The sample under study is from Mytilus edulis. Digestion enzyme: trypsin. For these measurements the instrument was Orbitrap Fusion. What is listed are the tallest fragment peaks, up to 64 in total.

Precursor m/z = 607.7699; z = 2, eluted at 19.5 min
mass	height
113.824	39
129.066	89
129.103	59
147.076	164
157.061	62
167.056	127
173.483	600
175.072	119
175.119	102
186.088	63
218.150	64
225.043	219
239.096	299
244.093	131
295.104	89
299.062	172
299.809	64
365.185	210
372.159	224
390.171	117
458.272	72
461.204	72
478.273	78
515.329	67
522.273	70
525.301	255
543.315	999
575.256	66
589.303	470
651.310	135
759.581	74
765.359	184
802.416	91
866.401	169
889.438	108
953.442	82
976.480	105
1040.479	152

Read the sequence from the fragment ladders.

Precursor at m/z 607.7699 and 2+, hence neutral mass 1213.525 Da.

From the C-terminus, the y series, with water plus one proton (19.018) as its origin:
y1 175.119: +156.101 = R
y? 522.273: +347.154 = residues not identified by this step
y? 651.310: +129.037 = E
y? 765.359: +114.049 = N
y? 866.401: +101.042 = T
y? 953.442: +87.041 = S
y? 1040.479: +87.037 = S
What is left from the last y ion to MH+: 174.05 = tentatively S + S

These singly charged ions give only part of the sequence: <gap 174.05>SSTNE<gap 347.154>R.

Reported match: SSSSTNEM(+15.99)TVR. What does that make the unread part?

SS accounts for the 174.05 gap (calc. 174.064).
M(+15.99)TV accounts for the 347.154 gap (calc. 347.151).
Its calculated mass is 1213.524 Da, and the precursor gives 1213.525.

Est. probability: 0.99
Labelled peaks:
175.119: y1
522.273: y4
651.310: y5
765.359: y6
866.401: y7
953.442: y8
1040.479: y9
175.072: b2
458.272: y4-CH4SO
889.438: y8-CH4SO
157.061: b2-H2O
244.093: b3-H2O
147.076: a2